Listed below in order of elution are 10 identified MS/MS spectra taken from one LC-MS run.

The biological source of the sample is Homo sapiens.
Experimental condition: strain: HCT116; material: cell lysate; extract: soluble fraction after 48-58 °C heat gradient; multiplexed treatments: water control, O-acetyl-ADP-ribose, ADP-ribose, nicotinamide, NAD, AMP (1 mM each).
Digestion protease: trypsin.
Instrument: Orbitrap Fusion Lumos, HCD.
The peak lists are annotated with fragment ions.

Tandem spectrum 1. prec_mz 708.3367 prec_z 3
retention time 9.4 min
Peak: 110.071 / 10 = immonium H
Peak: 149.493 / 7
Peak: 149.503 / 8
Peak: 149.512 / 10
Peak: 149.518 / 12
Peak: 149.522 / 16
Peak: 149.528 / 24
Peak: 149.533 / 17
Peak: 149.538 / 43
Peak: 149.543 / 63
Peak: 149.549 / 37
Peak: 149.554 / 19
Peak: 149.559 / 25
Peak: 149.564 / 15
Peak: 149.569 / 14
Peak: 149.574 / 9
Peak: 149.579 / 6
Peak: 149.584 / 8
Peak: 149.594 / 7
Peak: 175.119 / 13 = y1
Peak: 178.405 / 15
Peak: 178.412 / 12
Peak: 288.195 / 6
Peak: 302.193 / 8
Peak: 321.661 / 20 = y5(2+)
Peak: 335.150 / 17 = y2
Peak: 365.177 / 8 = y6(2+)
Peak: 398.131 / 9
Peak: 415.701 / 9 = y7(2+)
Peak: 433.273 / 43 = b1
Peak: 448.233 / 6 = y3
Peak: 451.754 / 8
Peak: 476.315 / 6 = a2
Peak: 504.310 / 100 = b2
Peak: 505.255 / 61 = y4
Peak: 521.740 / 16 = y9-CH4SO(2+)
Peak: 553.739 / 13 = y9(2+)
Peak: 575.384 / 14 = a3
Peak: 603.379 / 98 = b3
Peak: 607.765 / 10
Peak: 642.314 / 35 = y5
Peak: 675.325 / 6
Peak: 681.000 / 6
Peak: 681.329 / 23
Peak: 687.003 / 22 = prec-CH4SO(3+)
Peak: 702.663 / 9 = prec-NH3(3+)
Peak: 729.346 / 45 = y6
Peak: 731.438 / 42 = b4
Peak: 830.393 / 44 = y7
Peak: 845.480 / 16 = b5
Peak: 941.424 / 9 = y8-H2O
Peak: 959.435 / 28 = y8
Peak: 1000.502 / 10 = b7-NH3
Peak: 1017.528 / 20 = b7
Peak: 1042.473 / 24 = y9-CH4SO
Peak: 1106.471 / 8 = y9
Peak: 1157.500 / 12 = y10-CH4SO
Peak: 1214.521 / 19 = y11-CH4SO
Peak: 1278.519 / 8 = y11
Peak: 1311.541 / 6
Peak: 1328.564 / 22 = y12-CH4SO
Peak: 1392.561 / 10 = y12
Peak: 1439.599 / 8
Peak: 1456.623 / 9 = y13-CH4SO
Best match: (tmtpro)-QAVQNGDM(ox)ETSHGIC(cam)R
Certainty: 99%

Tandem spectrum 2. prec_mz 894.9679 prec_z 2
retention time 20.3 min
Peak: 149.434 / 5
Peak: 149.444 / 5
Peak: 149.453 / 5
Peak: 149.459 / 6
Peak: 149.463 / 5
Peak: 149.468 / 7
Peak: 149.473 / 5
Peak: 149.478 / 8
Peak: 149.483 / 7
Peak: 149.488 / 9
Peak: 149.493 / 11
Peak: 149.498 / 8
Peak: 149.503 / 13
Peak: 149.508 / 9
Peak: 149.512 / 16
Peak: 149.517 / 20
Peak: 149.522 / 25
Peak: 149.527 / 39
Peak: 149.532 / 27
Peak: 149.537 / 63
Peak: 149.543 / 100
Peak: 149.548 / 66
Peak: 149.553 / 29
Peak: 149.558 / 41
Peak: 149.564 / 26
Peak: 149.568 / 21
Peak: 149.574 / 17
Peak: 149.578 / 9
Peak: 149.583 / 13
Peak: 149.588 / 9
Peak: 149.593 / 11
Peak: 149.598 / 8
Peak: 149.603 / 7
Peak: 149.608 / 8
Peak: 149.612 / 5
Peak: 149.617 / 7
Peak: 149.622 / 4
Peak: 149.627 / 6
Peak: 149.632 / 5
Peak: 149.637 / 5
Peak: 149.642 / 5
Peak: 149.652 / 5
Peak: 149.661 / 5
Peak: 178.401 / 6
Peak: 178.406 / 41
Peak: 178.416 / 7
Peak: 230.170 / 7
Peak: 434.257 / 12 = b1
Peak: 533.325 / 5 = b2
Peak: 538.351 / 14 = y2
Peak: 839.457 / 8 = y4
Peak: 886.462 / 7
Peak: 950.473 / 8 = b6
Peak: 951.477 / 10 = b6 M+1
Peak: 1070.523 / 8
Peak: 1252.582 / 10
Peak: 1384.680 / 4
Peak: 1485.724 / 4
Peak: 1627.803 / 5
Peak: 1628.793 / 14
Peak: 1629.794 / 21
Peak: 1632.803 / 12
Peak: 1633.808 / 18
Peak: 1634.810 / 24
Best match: (tmtpro)-EVNSTDWDSK(tmtpro)
Certainty: 90%

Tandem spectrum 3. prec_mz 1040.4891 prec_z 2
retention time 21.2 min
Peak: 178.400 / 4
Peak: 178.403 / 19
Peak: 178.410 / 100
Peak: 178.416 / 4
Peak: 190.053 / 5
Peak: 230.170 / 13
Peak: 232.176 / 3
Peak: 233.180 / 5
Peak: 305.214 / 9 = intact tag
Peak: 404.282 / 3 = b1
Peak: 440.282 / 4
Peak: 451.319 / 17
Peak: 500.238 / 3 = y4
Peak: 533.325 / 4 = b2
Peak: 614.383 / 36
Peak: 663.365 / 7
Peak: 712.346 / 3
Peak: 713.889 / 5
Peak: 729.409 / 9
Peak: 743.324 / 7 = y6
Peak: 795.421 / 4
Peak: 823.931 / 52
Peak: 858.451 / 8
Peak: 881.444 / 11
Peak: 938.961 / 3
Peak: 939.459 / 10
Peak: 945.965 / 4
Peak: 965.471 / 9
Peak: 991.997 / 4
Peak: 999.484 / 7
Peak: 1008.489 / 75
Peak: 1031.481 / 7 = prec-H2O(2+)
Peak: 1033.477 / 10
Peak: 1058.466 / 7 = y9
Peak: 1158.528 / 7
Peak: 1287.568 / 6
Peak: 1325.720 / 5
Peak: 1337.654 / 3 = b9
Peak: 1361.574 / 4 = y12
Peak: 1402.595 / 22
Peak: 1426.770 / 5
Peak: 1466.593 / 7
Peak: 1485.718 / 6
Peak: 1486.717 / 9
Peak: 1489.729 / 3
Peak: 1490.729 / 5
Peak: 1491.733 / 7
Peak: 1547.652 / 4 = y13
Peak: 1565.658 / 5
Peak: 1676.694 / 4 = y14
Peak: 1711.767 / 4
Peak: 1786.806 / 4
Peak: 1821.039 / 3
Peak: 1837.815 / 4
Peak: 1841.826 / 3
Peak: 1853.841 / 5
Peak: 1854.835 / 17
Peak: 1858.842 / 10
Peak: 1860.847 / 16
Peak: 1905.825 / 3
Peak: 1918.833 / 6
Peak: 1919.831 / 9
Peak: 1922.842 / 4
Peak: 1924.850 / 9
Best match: (tmtpro)-VEWTSDTVDNEHMGR
Certainty: 90%

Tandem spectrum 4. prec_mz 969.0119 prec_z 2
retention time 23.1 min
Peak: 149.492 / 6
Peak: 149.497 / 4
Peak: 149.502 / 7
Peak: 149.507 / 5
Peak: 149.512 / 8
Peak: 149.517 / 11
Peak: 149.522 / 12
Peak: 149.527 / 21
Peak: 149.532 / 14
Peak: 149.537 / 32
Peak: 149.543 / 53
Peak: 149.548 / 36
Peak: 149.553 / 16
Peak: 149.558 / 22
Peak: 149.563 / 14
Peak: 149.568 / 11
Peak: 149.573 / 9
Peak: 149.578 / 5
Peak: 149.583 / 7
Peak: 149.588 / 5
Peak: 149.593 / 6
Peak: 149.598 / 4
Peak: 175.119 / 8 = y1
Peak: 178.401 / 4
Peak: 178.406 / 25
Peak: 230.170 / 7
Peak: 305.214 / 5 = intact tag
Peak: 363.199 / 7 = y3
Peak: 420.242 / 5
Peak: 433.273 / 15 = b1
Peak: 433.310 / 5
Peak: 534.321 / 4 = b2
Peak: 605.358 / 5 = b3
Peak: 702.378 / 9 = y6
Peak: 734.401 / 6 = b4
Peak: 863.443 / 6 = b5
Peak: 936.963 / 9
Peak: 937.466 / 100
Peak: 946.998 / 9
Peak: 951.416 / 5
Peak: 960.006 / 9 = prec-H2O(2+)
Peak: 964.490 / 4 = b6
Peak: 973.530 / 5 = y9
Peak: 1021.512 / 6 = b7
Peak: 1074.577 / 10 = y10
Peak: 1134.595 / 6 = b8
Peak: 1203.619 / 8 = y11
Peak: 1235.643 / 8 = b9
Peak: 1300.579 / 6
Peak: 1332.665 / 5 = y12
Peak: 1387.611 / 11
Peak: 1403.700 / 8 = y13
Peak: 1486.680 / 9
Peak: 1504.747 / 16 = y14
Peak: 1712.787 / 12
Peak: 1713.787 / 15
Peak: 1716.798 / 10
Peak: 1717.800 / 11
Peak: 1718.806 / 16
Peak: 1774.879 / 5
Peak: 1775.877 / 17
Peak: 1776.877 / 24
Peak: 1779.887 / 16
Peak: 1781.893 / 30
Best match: (tmtpro)-QTAEETGLTPLETSR
Certainty: 99%

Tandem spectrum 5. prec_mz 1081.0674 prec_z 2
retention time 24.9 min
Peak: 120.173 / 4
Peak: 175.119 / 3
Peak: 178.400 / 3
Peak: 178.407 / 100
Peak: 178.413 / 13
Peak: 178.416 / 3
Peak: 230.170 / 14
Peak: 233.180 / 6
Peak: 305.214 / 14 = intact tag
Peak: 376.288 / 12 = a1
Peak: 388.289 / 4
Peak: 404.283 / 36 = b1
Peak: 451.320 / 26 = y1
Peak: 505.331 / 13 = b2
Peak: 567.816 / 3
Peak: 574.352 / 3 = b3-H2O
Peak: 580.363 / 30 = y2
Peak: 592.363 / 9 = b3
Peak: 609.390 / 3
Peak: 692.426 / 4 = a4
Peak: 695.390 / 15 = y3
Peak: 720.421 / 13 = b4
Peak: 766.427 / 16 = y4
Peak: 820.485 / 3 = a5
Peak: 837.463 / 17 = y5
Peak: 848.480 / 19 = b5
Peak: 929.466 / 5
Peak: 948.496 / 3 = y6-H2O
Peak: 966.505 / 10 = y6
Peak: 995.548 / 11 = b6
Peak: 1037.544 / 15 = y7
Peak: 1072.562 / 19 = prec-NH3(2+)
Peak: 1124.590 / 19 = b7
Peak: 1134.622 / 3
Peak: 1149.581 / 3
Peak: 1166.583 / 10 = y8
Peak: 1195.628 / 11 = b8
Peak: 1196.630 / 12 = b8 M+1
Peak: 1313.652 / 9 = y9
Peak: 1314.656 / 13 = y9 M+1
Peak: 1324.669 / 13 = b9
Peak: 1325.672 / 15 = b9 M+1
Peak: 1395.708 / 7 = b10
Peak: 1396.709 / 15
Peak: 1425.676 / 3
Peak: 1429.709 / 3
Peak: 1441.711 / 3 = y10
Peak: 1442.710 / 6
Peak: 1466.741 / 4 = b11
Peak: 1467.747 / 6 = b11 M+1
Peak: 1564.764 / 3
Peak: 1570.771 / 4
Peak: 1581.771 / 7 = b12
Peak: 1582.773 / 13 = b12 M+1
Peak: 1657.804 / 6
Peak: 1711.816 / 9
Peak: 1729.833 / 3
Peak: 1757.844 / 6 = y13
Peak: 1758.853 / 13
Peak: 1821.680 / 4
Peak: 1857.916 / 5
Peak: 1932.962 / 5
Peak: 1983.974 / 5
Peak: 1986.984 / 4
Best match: (tmtpro)-VTSQQFEAEAADEK(tmtpro)
Certainty: 99%

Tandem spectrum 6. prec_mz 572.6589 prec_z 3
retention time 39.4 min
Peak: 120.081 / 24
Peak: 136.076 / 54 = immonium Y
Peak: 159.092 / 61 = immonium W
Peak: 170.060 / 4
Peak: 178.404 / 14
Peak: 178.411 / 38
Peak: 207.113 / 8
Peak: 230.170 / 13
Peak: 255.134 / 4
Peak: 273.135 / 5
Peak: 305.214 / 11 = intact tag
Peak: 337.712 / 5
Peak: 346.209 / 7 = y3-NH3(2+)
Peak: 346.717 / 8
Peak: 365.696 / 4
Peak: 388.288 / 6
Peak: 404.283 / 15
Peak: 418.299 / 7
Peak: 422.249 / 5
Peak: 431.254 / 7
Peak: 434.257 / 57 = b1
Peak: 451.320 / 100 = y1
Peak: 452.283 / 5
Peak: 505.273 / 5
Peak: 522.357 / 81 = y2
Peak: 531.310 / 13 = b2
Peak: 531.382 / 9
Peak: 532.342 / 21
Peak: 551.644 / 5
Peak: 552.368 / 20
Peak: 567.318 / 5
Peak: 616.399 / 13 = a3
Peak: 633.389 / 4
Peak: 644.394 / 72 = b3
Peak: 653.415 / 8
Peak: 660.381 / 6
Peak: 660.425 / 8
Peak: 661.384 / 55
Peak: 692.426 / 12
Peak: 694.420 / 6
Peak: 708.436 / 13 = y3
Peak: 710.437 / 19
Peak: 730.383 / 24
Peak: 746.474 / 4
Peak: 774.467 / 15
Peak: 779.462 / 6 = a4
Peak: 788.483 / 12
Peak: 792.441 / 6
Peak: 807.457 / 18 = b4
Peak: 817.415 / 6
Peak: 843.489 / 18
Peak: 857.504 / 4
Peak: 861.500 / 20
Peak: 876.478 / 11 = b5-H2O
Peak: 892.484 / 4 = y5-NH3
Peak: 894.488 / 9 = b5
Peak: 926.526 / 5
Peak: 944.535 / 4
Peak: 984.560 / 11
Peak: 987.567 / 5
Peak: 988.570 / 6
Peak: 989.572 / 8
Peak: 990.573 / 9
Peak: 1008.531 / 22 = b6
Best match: (tmtpro)-EPLYSNWAK(tmtpro)
Certainty: 99%

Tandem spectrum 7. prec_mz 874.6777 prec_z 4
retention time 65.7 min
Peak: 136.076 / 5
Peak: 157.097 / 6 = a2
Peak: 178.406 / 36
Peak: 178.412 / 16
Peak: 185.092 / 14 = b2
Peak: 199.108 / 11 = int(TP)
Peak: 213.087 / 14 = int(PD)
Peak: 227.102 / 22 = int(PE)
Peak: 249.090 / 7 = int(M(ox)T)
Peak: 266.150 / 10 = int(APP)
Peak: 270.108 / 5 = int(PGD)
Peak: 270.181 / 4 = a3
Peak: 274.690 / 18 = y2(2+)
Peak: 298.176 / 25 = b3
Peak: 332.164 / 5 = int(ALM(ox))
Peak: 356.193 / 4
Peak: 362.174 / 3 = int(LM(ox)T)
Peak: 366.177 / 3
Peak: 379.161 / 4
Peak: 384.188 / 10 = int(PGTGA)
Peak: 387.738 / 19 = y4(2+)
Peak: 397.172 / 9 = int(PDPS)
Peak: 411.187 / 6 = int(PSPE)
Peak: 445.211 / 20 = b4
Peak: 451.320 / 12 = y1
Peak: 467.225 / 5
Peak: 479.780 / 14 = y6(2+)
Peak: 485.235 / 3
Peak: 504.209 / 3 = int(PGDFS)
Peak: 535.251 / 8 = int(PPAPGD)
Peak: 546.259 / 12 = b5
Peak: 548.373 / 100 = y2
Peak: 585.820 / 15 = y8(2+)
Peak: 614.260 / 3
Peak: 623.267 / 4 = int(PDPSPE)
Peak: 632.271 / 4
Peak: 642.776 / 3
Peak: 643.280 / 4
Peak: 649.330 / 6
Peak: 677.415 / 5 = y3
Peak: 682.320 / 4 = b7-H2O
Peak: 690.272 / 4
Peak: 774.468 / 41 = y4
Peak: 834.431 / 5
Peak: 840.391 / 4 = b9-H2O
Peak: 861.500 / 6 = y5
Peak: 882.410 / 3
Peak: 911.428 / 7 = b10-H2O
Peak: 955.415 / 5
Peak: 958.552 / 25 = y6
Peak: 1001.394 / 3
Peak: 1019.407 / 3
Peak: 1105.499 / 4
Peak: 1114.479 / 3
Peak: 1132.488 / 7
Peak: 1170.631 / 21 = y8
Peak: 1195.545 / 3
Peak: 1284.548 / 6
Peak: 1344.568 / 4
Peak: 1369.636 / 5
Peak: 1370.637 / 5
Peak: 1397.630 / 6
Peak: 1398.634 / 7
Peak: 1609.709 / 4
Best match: (ac)-AALM(ox)TPGTGAPPAPGDFSGEGSQGLPDPSPEPK(tmtpro)
Certainty: 90%

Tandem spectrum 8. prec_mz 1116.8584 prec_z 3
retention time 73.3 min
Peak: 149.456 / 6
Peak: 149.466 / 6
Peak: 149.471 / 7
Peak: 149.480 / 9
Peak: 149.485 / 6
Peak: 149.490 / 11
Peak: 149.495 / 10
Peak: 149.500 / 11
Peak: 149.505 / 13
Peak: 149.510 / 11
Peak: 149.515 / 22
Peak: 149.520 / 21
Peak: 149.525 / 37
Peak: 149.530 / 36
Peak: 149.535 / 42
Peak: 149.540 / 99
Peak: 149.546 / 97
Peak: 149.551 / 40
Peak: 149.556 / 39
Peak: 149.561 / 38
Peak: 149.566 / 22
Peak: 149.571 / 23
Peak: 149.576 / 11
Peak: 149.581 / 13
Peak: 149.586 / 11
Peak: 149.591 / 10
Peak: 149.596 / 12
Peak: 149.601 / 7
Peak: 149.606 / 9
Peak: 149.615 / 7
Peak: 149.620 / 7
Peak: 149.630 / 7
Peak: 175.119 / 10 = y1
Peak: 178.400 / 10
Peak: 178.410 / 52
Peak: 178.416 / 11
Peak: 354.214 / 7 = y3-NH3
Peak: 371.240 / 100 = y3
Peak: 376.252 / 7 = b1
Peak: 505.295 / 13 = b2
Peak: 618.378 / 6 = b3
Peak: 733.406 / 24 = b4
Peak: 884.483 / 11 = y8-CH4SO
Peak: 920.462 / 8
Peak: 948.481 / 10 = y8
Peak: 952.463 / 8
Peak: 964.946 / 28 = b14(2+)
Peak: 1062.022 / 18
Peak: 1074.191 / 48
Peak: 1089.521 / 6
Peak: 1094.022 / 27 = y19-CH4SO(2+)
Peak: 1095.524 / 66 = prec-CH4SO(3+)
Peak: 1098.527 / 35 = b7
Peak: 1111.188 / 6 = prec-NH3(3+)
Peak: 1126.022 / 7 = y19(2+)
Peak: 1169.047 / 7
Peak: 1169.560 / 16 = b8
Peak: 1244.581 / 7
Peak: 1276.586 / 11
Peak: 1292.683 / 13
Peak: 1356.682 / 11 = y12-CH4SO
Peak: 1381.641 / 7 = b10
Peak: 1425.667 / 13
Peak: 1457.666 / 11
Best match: (tmtpro)-AEIDYSDAPDEFRDPLM(ox)DTLM(ox)TDPVR
Certainty: 90%

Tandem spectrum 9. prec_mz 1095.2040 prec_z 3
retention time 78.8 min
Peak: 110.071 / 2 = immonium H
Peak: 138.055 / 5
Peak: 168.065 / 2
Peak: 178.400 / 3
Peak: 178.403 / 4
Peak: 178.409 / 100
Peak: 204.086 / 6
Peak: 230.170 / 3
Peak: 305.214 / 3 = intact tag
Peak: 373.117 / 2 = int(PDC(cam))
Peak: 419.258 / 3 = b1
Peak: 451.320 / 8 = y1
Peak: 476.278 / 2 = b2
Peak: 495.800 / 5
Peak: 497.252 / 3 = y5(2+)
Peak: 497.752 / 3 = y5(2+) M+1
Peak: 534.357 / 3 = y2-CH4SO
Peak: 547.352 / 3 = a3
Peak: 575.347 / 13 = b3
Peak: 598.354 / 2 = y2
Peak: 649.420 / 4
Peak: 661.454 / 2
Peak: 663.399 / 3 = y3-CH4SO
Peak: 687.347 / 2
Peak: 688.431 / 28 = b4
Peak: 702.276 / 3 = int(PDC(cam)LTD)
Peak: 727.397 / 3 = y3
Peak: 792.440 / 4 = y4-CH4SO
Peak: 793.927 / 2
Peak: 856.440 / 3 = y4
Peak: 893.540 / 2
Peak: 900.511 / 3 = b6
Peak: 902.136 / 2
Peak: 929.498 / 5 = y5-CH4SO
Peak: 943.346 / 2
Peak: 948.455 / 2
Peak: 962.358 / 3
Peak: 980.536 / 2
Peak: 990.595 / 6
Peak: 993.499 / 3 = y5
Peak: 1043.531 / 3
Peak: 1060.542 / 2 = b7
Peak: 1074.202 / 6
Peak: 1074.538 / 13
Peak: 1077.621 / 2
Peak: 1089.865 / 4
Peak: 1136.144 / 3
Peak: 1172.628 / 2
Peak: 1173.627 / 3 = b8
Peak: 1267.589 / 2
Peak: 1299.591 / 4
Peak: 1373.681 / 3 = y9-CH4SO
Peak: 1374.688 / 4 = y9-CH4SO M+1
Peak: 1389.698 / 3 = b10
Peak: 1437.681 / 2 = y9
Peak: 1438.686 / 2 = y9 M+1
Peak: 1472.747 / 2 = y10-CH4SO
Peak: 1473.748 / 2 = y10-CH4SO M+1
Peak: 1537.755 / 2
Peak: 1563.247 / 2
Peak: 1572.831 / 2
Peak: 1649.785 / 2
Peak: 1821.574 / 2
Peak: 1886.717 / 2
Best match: (tmtpro)-NGVLPDC(cam)LTDGSDVVSDLEHEEM(ox)K(tmtpro)
Certainty: 99%

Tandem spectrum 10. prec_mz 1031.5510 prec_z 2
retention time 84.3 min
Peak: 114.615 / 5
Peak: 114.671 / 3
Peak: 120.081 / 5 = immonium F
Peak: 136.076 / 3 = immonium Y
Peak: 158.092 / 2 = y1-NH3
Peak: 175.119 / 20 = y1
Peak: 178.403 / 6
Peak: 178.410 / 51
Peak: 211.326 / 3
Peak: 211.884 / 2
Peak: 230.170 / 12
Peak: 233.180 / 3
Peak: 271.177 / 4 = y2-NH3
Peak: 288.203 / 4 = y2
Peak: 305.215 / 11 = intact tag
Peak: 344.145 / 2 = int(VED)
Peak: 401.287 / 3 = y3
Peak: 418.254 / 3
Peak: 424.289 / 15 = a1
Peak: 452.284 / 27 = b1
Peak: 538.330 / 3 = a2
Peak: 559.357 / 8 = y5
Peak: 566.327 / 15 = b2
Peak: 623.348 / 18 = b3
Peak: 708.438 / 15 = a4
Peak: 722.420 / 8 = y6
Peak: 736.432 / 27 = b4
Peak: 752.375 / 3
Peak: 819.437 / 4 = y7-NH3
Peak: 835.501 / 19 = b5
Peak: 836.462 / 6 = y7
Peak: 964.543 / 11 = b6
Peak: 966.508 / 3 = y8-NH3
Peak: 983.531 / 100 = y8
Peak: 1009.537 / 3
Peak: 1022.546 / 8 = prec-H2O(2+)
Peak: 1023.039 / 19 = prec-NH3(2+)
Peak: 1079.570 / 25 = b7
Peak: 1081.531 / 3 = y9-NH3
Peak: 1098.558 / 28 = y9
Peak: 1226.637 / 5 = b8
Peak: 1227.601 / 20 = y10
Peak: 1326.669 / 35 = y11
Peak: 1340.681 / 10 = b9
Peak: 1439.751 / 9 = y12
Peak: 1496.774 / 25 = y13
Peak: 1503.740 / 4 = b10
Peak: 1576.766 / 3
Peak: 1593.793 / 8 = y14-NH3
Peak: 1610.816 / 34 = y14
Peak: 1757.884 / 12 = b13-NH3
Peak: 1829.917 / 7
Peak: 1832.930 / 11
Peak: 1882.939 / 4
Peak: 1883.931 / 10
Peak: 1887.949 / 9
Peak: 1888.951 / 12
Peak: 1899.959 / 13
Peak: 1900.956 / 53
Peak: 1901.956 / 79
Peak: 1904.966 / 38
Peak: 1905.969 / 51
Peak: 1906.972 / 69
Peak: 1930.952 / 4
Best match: (tmtpro)-FNGIVEDFNYGTLLR
Certainty: 99%